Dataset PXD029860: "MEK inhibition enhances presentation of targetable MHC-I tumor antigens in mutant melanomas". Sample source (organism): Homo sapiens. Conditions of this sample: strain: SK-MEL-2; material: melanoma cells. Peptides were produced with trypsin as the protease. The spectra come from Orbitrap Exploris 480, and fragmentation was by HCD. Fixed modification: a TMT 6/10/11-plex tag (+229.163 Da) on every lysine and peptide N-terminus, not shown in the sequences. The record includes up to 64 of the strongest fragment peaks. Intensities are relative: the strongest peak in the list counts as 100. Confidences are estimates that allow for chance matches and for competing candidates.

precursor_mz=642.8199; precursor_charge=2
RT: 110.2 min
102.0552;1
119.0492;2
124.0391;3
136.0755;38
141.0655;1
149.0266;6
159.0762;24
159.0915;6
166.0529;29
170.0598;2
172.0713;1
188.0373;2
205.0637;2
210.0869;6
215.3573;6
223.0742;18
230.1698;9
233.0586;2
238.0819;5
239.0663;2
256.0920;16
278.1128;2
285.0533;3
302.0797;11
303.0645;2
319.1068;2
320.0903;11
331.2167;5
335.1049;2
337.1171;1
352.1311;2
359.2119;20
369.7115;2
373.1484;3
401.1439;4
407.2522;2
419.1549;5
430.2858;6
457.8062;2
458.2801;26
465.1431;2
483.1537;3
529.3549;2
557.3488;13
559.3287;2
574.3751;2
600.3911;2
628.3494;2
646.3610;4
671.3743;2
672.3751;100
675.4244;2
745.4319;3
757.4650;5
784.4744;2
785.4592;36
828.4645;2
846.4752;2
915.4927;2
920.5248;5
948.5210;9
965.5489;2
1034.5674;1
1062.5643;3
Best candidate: EVTSVTSWM[Oxidation]
Est. probability: 99%
Next best: n/a
Calculated mass: 1283.6270 Da; Share of listed intensity explained: 24%; Backbone bonds with an ion: 8 of 8; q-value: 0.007; Organism: Homo sapiens; Precursor neutral mass: 1283.625 Da; Order not shown by the fragments: none
Peak assignments:
102.0552;1 = immonium E
119.0492;2 = ?
124.0391;3 = ?
136.0755;38 = ?
141.0655;1 = ?
149.0266;6 = ?
159.0762;24 = ?
159.0915;6 = immonium W
166.0529;29 = y1
170.0598;2 = ?
172.0713;1 = ?
188.0373;2 = ?
205.0637;2 = ?
210.0869;6 = ?
215.3573;6 = ?
223.0742;18 = ?
230.1698;9 = cleaved tag
233.0586;2 = ?
238.0819;5 = ?
239.0663;2 = ?
256.0920;16 = ?
278.1128;2 = ?
285.0533;3 = ?
302.0797;11 = ?
303.0645;2 = ?
319.1068;2 = ?
320.0903;11 = ?
331.2167;5 = a1
335.1049;2 = ?
337.1171;1 = ?
352.1311;2 = y2
359.2119;20 = b1
369.7115;2 = ?
373.1484;3 = ?
401.1439;4 = ?
407.2522;2 = ?
419.1549;5 = ?
430.2858;6 = a2
457.8062;2 = ?
458.2801;26 = b2
465.1431;2 = ?
483.1537;3 = ?
529.3549;2 = ?
557.3488;13 = ?
559.3287;2 = b3
574.3751;2 = ?
600.3911;2 = ?
628.3494;2 = b4-H2O
646.3610;4 = b4
671.3743;2 = ?
672.3751;100 = ?
675.4244;2 = ?
745.4319;3 = b5
757.4650;5 = ?
784.4744;2 = ?
785.4592;36 = ?
828.4645;2 = b6-H2O
846.4752;2 = b6
915.4927;2 = b7-H2O
920.5248;5 = ?
948.5210;9 = ?
965.5489;2 = ?
1034.5674;1 = ?
1062.5643;3 = ?